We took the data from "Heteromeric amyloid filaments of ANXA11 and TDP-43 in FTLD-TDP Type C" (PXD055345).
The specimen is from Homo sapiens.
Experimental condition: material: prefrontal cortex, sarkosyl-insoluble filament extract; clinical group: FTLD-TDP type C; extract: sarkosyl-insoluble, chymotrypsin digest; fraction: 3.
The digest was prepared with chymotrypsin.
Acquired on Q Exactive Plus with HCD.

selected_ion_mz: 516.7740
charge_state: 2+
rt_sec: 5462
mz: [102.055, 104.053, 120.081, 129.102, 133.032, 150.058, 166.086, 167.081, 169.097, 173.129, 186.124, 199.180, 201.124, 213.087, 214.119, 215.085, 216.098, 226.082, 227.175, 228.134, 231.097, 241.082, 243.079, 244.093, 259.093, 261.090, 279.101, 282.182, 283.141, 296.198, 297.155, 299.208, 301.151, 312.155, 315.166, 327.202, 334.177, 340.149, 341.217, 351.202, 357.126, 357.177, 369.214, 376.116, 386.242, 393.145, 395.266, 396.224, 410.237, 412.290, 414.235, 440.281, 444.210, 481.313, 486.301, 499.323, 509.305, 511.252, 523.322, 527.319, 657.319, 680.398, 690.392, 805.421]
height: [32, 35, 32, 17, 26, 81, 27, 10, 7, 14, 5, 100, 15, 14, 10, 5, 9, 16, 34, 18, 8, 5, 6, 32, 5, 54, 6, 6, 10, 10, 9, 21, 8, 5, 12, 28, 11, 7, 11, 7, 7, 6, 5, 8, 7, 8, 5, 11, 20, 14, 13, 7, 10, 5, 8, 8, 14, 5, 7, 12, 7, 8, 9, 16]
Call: ILGGVSLNEM
ID confidence: 99%
PTMs: none | Share of listed intensity explained: 52% | Cleavages seen: 6 of 9 | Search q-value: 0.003 | Order taken from the database: V5-S6
Identified fragments:
mz,ion
102.06,immonium E
104.05,immonium M
150.06,y1
199.18,a2
214.12,int GGV
227.18,b2
228.13,int LGG
261.09,y2-H2O
279.10,y2
297.16,int SLN-H2O
301.15,int GGVS
315.17,int SLN
327.20,int LGGV
341.22,b4
357.18,int LNE
376.12,y3-NH3
393.15,y3
414.24,int VSLN
444.21,int SLNE
499.32,a6
509.31,b6-H2O
527.32,b6